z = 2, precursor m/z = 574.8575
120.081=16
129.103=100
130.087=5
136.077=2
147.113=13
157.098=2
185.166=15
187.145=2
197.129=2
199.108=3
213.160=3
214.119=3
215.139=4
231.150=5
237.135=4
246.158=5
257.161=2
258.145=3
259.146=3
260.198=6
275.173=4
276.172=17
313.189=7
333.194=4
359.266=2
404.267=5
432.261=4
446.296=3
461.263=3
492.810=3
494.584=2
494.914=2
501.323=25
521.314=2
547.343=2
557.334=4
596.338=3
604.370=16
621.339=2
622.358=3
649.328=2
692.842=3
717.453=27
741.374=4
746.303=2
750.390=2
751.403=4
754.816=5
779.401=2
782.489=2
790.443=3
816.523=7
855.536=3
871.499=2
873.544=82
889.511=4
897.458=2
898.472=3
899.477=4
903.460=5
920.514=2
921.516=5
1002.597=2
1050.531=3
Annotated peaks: 147.113 -> y1 +K, 260.198 -> y2 +L, 359.266 -> y3 +V, 446.296 -> y4 +S, 547.343 -> y5 +T, 604.370 -> y6 +G, 717.453 -> y7 +L, 816.523 -> y8 +V, 873.544 -> y9 +G, 501.323 -> y10++ +K, 276.172 -> b2 +FK, 333.194 -> b3 +G, 432.261 -> b4 +V, 790.443 -> b8, 889.511 -> b9 +V, 1002.597 -> b10 +L, 129.103 -> y1-H2O, 130.087 -> y1-NH3, 855.536 -> y9-H2O, 492.810 -> y10-NH3++, 259.146 -> b2-NH3, 871.499 -> b9-H2O, 404.267 -> a4, 157.098 -> int(GV), 185.166 -> int(VL-CO), 213.160 -> int(VL), 120.081 -> imm(F)
Shortlist:
1. FKGVLGTSVLK | confident, 99%
Precursor mass error: +3.4 ppm
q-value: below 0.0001

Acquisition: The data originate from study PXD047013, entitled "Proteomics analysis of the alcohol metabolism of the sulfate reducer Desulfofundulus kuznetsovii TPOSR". This one is from Desulfofundulus sp. TPOSR. Recorded for this sample: strain: TPOSR (DSM 110707); genome: GCF_011393055.1; material: cells; treatment: lactate (20 mM) as electron donor; time: mid-exponential phase. The proteins were cleaved with trypsin. The peptide ions were fragmented by HCD; the mass spectrometer was Orbitrap Exploris 480.